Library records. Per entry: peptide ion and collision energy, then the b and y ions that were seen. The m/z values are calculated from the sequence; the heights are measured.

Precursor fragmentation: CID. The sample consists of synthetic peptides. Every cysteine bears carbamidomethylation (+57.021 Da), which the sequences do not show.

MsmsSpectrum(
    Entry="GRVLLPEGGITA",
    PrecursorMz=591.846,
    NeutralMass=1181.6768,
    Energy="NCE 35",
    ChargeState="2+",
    ions=[(992.5887,4099,"b10"),(879.5047,500,"b9"),(870.4931,100,"y9"),(822.4832,200,"b8"),(765.4617,500,"b7"),(757.4091,1100,"y8"),(644.3250,5801,"y7"),(636.4191,100,"b6"),(563.3350,200,"y11++"),(547.2722,10000,"y6"),(539.3664,7300,"b5"),(496.7980,2500,"b10++"),(426.2823,1100,"b4"),(418.2296,200,"y5"),(313.1983,200,"b3"),(191.1026,1200,"y2")]
)

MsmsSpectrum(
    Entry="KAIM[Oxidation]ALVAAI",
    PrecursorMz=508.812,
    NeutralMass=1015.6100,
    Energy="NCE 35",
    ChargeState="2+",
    ions=[(885.5226,3101,"b9"),(814.4855,1700,"b8"),(743.4484,1700,"b7"),(704.4011,200,"y7"),(644.3800,1100,"b6"),(557.3657,200,"y6"),(531.2960,200,"b5"),(486.3286,1700,"y5"),(460.2588,800,"b4"),(443.2650,10000,"b9++"),(407.7464,1500,"b8++"),(373.2445,600,"y4"),(372.2278,200,"b7++"),(322.6936,300,"b6++"),(313.2234,200,"b3"),(274.1761,700,"y3"),(203.1390,900,"y2")]
)

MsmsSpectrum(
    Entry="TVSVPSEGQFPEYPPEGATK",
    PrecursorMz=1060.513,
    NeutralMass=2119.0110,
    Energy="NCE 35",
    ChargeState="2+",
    ions=[(1744.8065,200,"b16"),(1733.8018,1899,"y16"),(1549.7169,100,"y14"),(1421.6583,3401,"b13"),(1420.6743,900,"y13"),(1363.6528,100,"y12"),(1258.5950,300,"b12"),(1235.5942,1400,"y11"),(1088.5259,4199,"y10"),(1032.4996,1400,"b10"),(960.4547,1400,"y18++"),(916.9387,1400,"y17++"),(885.4312,300,"b9"),(867.4045,10000,"y16++"),(862.4305,900,"y8"),(700.3512,2600,"b7"),(699.3672,6699,"y7"),(682.3301,300,"y12++"),(602.3144,300,"y6"),(571.3086,400,"b6"),(376.2191,200,"y4")]
)

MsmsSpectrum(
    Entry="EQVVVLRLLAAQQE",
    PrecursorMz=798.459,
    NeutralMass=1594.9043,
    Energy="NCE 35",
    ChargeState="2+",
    ions=[(1338.8103,100,"y12"),(1320.7998,1700,"b12"),(1239.7419,400,"y11"),(1192.7412,4600,"b11"),(1140.6736,400,"y10"),(1121.7041,5898,"b10"),(1050.6670,10000,"b9"),(1041.6051,600,"y9"),(937.5829,800,"b8"),(928.5211,700,"y8"),(824.4988,500,"b7"),(772.4199,600,"y7"),(733.9381,200,"y13++"),(724.9328,2100,"b13++"),(669.9088,200,"y12++"),(668.3978,1400,"b6"),(660.9036,500,"b12++"),(659.3359,700,"y6"),(596.8743,1500,"b11++"),(555.3137,400,"b5"),(546.2518,5601,"y5"),(525.8372,200,"b9++"),(475.2147,2500,"y4"),(456.2453,200,"b4"),(404.1776,1700,"y3"),(276.1190,1300,"y2"),(258.1085,900,"b2")]
)

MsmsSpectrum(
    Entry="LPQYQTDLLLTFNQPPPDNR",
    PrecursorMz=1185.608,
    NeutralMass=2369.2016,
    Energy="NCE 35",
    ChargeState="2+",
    ions=[(1869.9745,300,"b16"),(1868.9501,200,"y16"),(1772.9218,300,"b15"),(1740.8915,700,"y15"),(1675.8690,3601,"b14"),(1639.8439,500,"y14"),(1547.8104,400,"b13"),(1524.8169,900,"y13"),(1433.7675,400,"b12"),(1411.7328,1400,"y12"),(1298.6488,2900,"y11"),(1286.6991,300,"b11"),(1129.0660,500,"y19++"),(1084.5171,2300,"y9"),(1072.5674,2000,"b9"),(959.4833,900,"b8"),(937.4486,1600,"y8"),(846.3992,1000,"b7"),(823.4057,500,"y7"),(731.3723,200,"b6"),(695.3471,10000,"y6"),(630.3246,300,"b5"),(598.2944,1100,"y5"),(502.2660,200,"b4"),(501.2416,300,"y4")]
)

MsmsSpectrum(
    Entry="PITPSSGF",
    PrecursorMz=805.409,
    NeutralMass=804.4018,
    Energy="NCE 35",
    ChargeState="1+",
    ions=[(640.3301,900,"b7"),(595.2722,4199,"y6"),(583.3086,500,"b6"),(496.2766,200,"b5"),(494.2245,10000,"y5"),(397.1718,300,"y4"),(312.1918,300,"b3"),(310.1397,300,"y3")]
)

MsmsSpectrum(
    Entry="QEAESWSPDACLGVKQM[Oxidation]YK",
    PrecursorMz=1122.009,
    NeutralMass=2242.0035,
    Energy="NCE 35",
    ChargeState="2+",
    ions=[(1786.8065,526,"b16"),(1785.8298,789,"y15"),(1698.7979,263,"y14"),(1658.7479,526,"b15"),(1530.6530,789,"b14"),(1512.7185,5527,"y13"),(1425.6865,7632,"y12"),(1328.6337,526,"y11"),(1213.6068,10000,"y10"),(1142.5697,1842,"y9"),(1101.4484,263,"b10"),(1057.9797,1316,"y18++"),(1048.9563,1316,"b18++"),(1030.4113,1578,"b9"),(993.4584,4473,"y17++"),(982.5390,1053,"y8"),(957.9399,526,"y16++"),(893.4186,4211,"y15++"),(869.4550,2632,"y7"),(818.3315,789,"b7"),(812.4335,263,"y6"),(756.8629,1053,"y13++"),(731.2995,789,"b6"),(713.3651,4211,"y5"),(607.3070,526,"y10++"),(585.2701,789,"y4"),(458.1881,526,"b4"),(457.2115,526,"y3")]
)

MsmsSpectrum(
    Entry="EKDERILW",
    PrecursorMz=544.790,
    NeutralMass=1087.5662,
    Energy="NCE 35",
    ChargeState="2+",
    ions=[(959.5309,575,"y7"),(884.4836,4597,"b7"),(831.4359,4597,"y6"),(771.3995,8623,"b6"),(716.4090,1494,"y5"),(658.3155,460,"b5"),(587.3664,1265,"y4"),(502.2144,1840,"b4"),(480.2691,3333,"y7++"),(442.7455,9194,"b7++"),(431.2653,804,"y3"),(416.2216,804,"y6++"),(386.2034,575,"b6++"),(373.1718,1035,"b3"),(358.7081,920,"y5++"),(329.6614,2413,"b5++"),(318.1812,2069,"y2"),(258.1448,1379,"b2"),(251.6108,115,"b4++"),(205.0972,10000,"y1")]
)

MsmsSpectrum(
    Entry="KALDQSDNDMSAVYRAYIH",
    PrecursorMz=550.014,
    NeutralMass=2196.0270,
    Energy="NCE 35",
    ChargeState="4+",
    ions=[(987.4378,769,"b9"),(872.4108,308,"b8"),(822.4257,461,"y6"),(821.3699,1230,"y14++"),(777.8539,2153,"y13++"),(769.8432,1230,"b14++"),(758.3679,1077,"b7"),(720.3405,6924,"y12++"),(690.3179,308,"y18+++"),(666.6389,308,"y17+++"),(663.3190,5386,"y11++"),(643.3409,769,"b6"),(638.7773,154,"b12++"),(628.9442,923,"y16+++"),(605.8055,8770,"y10++"),(603.2588,615,"b11++"),(590.6019,461,"y15+++"),(559.7428,308,"b10++"),(556.3090,923,"b5"),(540.2853,10000,"y9++"),(518.9050,1384,"y13+++"),(503.2613,154,"y4"),(496.7693,4460,"y8++"),(494.2225,2922,"b9++"),(480.5627,2461,"y12+++"),(461.2507,1538,"y7++"),(442.5484,615,"y11+++"),(436.7090,1692,"b8++"),(432.2242,308,"y3"),(428.2504,1538,"b4"),(411.7165,769,"y6++"),(404.2061,1230,"y10+++"),(379.6876,1384,"b7++"),(360.5259,461,"y9+++"),(322.1741,461,"b6++"),(313.2234,1538,"b3"),(278.6581,615,"b5++")]
)

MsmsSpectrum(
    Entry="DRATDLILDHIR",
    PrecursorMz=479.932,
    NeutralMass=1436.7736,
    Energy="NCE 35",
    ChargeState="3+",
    ions=[(1013.5262,500,"b9"),(898.4993,100,"b8"),(785.4152,4399,"b7"),(766.4570,400,"y6"),(672.3311,7998,"b6"),(661.8806,300,"y11++"),(653.3729,10000,"y5"),(632.3383,500,"b11++"),(583.8300,400,"y10++"),(575.7962,1200,"b10++"),(559.2471,4099,"b5"),(540.2889,5200,"y4"),(497.7876,800,"y8++"),(449.7533,800,"b8++"),(444.2201,1400,"b4"),(440.2742,5200,"y7++"),(425.2619,2400,"y3"),(393.2112,700,"b7++"),(383.7321,2200,"y6++"),(336.6692,600,"b6++"),(327.1901,3401,"y5++"),(288.2030,1100,"y2"),(270.6481,600,"y4++"),(213.1346,1000,"y3++"),(175.1190,500,"y1")]
)

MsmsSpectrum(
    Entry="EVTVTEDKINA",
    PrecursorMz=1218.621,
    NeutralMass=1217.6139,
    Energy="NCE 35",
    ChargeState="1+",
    ions=[(1129.5735,3701,"b10"),(1089.5786,200,"y10"),(1015.5306,10000,"b9"),(990.5102,600,"y9"),(902.4465,1700,"b8"),(889.4625,400,"y8"),(790.3941,900,"y7"),(774.3516,800,"b7"),(689.3464,300,"y6"),(659.3246,600,"b6"),(560.3038,600,"y5"),(530.2820,200,"b5"),(445.2769,500,"y4")]
)